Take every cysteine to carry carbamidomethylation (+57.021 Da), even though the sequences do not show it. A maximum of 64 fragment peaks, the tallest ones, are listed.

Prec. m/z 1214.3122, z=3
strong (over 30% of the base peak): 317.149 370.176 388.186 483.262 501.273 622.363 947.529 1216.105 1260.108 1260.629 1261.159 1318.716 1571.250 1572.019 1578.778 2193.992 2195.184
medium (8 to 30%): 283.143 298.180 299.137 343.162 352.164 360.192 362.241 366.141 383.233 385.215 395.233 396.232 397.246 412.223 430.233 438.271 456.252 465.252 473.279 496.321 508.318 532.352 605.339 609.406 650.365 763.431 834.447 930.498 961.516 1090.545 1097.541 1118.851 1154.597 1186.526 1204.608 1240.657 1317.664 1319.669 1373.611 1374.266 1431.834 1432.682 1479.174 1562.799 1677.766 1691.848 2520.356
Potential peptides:
* SSAAALPSPILNPDIPYNQLFINNEWQDAVSKK - highly likely
Monoisotopic mass: 3639.8573 Da; Precursor mass error: +15.8 ppm; Explained intensity: 40%; Bonds covered: 12 of 32; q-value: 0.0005; Source protein: Aldehyde dehydrogenase X, mitochondrial (ALDH1B1, P30837); Organism: Homo sapiens; Neutral mass: 3639.915 Da; Order not shown by the fragments: S1-A4, P7-N12, P13-I15, P16-Q19, F21-N23, W26-D28, A29-V30, S31-K33
Fragment assignments:
  298.180 internal LPS
  299.137 b4-18
  317.149 b4
  360.192 a5
  362.241 y3
  370.176 b5-18
  388.186 b5
  395.233 internal LPSP
  438.271 internal PILN
  483.262 b6-18
  501.273 b6
  508.318 internal PSPIL
  532.352 y5
  622.363 internal PSPILN
  961.516 y8
  1090.545 y9
  1097.541 y18^2
  1204.608 y10
  1260.108 y21^2
  1317.664 b14-17
  1578.778 y13
  1691.848 y14

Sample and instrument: Derived from Homo sapiens. Experimental condition: strain: HK-2; material: cells. The peptides result from digestion with trypsin. Fragmentation by HCD; spectra measured on Q Exactive.